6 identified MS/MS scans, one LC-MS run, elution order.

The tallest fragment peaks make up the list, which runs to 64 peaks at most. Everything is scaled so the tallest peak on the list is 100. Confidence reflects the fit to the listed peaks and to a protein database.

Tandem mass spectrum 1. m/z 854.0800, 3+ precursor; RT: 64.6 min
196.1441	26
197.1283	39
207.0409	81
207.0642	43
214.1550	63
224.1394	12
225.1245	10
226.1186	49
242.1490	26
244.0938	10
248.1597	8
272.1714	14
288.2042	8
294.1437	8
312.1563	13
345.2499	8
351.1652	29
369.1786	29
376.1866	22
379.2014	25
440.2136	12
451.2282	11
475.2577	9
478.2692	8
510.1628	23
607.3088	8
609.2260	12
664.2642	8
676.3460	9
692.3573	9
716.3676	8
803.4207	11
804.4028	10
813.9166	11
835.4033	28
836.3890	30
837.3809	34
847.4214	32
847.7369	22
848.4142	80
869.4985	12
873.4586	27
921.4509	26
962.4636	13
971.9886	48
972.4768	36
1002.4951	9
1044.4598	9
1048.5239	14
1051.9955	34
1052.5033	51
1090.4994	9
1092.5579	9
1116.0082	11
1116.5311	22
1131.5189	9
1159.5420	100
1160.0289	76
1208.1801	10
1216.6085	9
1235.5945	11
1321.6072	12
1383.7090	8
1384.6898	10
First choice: QLSGAC(cam)TSQSRPPVQDQLSQSER selected as M+1 [90%]
Calculated mass: 2558.2143 Da
Backbone bonds with an ion: 10 of 22
Protein's organism: Homo sapiens
Fragment assignments: 1159.5420 y21++, 214.1550 a2+, 1052.5033 y18++ isotope, 971.9886 y17++, 1051.9955 y18++, 847.4214 y7+, 369.1786 b4-NH3+, 921.4509 y16++, 242.1490 b2+, 847.7369 precursor-H2O+++, 312.1563 b3-NH3+, 962.4636 y8+, 440.2136 b5-NH3+, 224.1394 b2-H2O+, 813.9166 y14++, 1116.0082 y20++, 225.1245 b2-NH3+, 1090.4994 y9+, 692.3573 y12++, 1383.7090 y12+

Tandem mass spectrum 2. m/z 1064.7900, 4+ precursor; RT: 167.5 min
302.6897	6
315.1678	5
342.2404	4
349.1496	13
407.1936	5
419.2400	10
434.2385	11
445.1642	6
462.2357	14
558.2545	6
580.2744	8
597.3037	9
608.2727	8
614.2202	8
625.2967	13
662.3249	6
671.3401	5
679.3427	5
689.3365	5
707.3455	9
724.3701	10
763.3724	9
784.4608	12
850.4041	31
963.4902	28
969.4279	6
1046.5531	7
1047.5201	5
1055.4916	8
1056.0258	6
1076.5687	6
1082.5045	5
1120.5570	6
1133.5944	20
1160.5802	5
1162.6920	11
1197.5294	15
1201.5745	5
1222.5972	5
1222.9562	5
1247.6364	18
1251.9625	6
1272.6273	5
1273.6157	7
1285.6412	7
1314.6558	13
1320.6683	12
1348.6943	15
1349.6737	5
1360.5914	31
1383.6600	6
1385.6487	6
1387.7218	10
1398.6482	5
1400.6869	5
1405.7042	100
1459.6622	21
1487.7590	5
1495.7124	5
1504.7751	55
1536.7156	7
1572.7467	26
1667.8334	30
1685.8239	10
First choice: DESSAVVKLANPLHFYEARFSNLYVGTNGIISTQDFPR [90%]
Calculated mass: 4255.1338 Da
Mass error: -0.7 ppm
Backbone bonds with an ion: 12 of 37
Protein's organism: Homo sapiens
Fragment assignments: 1405.7042 y13+, 1504.7751 y14+, 850.4041 y7+, 1667.8334 y15+, 963.4902 y8+, 1133.5944 y10+, 1247.6364 y11+, 1348.6943 y12+, 462.2357 int. FSNL, 349.1496 int. FSN, 419.2400 y3+, 763.3724 y6+, 1076.5687 y9+, 662.3249 y5+, 1056.0258 b19-NH3++, 1487.7590 y14-NH3+, 315.1678 int. SNL

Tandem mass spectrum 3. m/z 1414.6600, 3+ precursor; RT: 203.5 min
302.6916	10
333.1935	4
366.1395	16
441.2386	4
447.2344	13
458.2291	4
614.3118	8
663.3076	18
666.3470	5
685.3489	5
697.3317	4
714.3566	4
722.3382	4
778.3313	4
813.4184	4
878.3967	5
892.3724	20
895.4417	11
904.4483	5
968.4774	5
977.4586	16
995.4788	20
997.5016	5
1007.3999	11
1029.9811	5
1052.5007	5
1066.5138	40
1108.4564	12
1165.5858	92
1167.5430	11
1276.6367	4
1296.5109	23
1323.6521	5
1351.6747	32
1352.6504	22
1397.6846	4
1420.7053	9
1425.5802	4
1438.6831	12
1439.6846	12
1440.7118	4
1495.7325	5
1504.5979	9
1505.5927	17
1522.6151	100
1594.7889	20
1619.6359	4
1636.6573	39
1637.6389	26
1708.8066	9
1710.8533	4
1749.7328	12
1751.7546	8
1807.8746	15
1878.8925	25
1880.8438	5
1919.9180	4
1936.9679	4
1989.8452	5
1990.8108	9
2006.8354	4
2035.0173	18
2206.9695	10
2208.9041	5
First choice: ILGEHGDSSVAVWSGVNVAGVSLQELNPEMGTDNDSENWK selected as M+1 [90%]
Calculated mass: 4239.9655 Da
Backbone bonds with an ion: 25 of 39
Protein's organism: Homo sapiens
Fragment assignments: 1522.6151 y13+, 1165.5858 b12+, 1066.5138 b11+, 1636.6573 y14+, 1351.6747 b13+, 1296.5109 y11+, 1594.7889 b16+, 892.3724 y7+, 995.4788 b10+, 2035.0173 b21+, 663.3076 y5+, 1505.5927 y13-NH3+, 977.4586 b10-H2O+, 1807.8746 b18+, 447.2344 y3+, 1749.7328 y15+, 1439.6846 b14+ isotope, 1108.4564 y9+, 1438.6831 b14+, 895.4417 b18-H2O++, 1007.3999 y8+, 2206.9695 y19+, 1504.5979 y13-H2O+, 1708.8066 b17+, 1420.7053 b14-H2O+, 904.4483 b18++, 1495.7325 b15+, 1989.8452 y17-NH3+, 878.3967 b9-H2O+, 968.4774 b20++, 1619.6359 y14-NH3+, 1425.5802 y12+, 333.1935 y2+, 2006.8354 y17+, 722.3382 b7+, 778.3313 y6+

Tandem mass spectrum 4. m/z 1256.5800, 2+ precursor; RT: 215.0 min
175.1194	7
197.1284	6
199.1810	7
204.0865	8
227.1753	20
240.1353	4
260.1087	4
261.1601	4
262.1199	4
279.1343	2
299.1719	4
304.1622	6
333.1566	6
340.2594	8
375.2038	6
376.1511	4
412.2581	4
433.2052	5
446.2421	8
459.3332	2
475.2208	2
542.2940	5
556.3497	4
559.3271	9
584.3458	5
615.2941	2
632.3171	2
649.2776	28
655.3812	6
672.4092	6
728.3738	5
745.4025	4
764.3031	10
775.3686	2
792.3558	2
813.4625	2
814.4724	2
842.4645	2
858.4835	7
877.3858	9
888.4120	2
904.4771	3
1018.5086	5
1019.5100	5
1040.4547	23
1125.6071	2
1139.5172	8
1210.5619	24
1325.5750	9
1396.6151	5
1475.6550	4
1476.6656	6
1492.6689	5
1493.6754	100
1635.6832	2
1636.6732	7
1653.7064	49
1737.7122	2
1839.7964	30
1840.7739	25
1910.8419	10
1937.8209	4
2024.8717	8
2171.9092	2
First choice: ILLFNAWC(cam)PADAVYLDSEEER selected as M+1 [90%]
Calculated mass: 2510.1788 Da
Backbone bonds with an ion: 18 of 20
Protein's organism: Homo sapiens
Fragment assignments: 1493.6754 y13+, 1653.7064 y14+, 1839.7964 y15+, 649.2776 y5+, 1210.5619 y10+, 1040.4547 y8+, 227.1753 b2+, 1910.8419 y16+, 764.3031 y6+, 877.3858 y7+, 1325.5750 y11+, 340.2594 b3+, 1139.5172 y9+, 2024.8717 y17+, 446.2421 int. LFNA, 175.1194 y1+, 199.1810 a2+, 858.4835 b7+, 1636.6732 y14-NH3+, 333.1566 int. FNA, 1476.6656 y13-NH3+, 655.3812 b6-NH3+, 672.4092 b6+, 304.1622 y2+, 375.2038 int. LFN, 584.3458 b5-NH3+, 1396.6151 y12+, 1019.5100 b8+ isotope, 1018.5086 b8+, 433.2052 y3+, 262.1199 int. FN, 1475.6550 y13-H2O+, 261.1601 int. LF, 1635.6832 y14-H2O+, 2171.9092 y18+

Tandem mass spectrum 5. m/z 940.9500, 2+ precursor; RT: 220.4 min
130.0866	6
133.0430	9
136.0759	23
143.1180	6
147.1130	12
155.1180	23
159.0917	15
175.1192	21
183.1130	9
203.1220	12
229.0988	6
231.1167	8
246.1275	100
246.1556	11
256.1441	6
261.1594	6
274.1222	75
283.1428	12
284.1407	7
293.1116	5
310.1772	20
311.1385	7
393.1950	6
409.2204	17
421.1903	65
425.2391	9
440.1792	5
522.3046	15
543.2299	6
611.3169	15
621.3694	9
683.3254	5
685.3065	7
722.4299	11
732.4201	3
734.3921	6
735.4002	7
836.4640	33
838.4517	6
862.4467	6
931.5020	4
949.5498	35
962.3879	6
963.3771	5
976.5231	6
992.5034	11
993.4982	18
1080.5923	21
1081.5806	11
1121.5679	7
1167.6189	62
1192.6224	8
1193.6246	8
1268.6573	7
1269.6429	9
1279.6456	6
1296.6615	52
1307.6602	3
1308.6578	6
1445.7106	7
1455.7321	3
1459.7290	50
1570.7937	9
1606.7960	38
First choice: C(cam)LFYESMLNTVLYAR selected as M+1 [90%]
Calculated mass: 1878.9008 Da
Backbone bonds with an ion: 12 of 14
Protein's organism: Homo sapiens
Fragment assignments: 246.1275 a2+, 274.1222 b2+, 421.1903 b3+, 1167.6189 y10+, 1296.6615 y11+, 1459.7290 y12+, 1606.7960 y13+, 949.5498 y8+, 836.4640 y7+, 136.0759 imm. Y, 175.1192 y1+, 1080.5923 y9+, 409.2204 y3+, 522.3046 y4+, 283.1428 int. FY-CO, 246.1556 y2+, 133.0430 a1+, 621.3694 y5+, 311.1385 int. FY, 1279.6456 y11-NH3+, 393.1950 a3+, 261.1594 int. LF, 440.1792 int. FYE, 293.1116 int. YE

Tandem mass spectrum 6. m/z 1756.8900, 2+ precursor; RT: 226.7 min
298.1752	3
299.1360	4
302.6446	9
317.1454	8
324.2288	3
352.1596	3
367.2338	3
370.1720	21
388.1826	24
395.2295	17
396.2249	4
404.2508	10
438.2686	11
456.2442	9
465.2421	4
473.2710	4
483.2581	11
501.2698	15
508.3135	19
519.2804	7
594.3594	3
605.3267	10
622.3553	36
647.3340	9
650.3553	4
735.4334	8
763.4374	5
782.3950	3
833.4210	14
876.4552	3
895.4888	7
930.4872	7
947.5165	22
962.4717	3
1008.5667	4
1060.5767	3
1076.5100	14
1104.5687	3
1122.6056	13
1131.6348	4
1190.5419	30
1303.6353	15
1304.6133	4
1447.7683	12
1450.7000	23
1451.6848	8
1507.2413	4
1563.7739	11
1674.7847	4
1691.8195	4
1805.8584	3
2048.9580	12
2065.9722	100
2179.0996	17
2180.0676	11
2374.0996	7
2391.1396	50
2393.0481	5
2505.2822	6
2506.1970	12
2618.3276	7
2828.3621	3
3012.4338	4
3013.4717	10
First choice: SSAAALPSPILNPDIPYNQLFINNEWQDAVSK [99%]
Calculated mass: 3511.7623 Da
Mass error: +0.9 ppm
Backbone bonds with an ion: 21 of 31
Protein's organism: Homo sapiens
Fragment assignments: 2065.9722 y17+, 2391.1396 y20+, 622.3553 int. PSPILN, 1190.5419 y10+, 388.1826 b5+, 1450.7000 y12+, 370.1720 b5-H2O+, 508.3135 int. PSPIL, 2179.0996 y18+, 395.2295 int. LPSP, 1303.6353 y11+, 501.2698 b6+, 1076.5100 y9+, 833.4210 y7+, 1122.6056 b12+, 2048.9580 y17-NH3+, 1447.7683 b15+, 483.2581 b6-H2O+, 438.2686 int. PILN, 1563.7739 y13+, 404.2508 y4+, 647.3340 y6+, 317.1454 b4+, 895.4888 b10+, 519.2804 y5+, 2374.0996 y20-NH3+, 2618.3276 y22+, 1008.5667 b11+, 1691.8195 y14+, 299.1360 b4-H2O+, 1674.7847 y14-NH3+, 473.2710 a6+, 650.3553 int. PILNPD, 324.2288 int. PIL, 1805.8584 y15+, 962.4717 y8+, 298.1752 int. LPS, 782.3950 b9+

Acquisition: Source species: Homo sapiens. Cells lysed in SDS buffer, briefly run on NuPAGE gel, in-gel trypsin digestion; nanoACQUITY UPLC BEH C18 245 min gradient, Q Exactive Plus or HF, top-20 DDA; MaxQuant LFQ. The sample: strain: OVISE; material: cultured cells; genotype: ARID1A mutant with tet-inducible wild-type ARID1A; treatment: vehicle (DMSO); time: 96 h; medium: RPMI 1640 with 10% fetal calf serum. Dissociation method: HCD.